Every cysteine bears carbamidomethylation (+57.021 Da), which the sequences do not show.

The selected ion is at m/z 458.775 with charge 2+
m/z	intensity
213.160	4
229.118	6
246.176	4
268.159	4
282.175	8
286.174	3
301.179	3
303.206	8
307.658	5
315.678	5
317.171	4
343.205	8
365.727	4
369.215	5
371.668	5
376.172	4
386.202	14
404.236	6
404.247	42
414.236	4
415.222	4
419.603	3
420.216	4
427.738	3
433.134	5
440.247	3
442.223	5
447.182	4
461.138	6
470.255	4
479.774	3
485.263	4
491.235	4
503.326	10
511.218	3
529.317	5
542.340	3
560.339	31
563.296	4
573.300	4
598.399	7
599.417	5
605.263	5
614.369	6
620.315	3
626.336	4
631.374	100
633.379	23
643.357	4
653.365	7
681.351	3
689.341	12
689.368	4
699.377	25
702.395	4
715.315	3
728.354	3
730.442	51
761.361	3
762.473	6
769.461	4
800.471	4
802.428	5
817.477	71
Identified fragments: y7 (631.37), y9 (817.48), y8 (730.44), y4 (404.25), y6 (560.34), y5 (503.33), y3 (303.21), b8-H2O (653.37), y8++ (365.73), b5 (414.24), y2 (246.18), y6-H2O (542.34), b3 (286.17)
Candidates:
#1 VSVAGVTGVK 0.99
Formula: C40H73N11O13
Explained intensity: 54%
Backbone bonds with an ion: 8 of 9
Protein match: Tryptophan synthase alpha chain (trpA, B8H661)
Organism: Caulobacter vibrioides
Precursor neutral mass: 915.535 Da
Residues the ladder does not order: V9-K10

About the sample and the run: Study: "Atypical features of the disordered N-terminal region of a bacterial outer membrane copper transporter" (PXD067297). This one is from Caulobacter vibrioides NA1000. Conditions of this sample: strain: NA1000; medium: PYE. Proteins were proteolysed with trypsin. The experiment used timsTOF Pro as its mass spectrometer.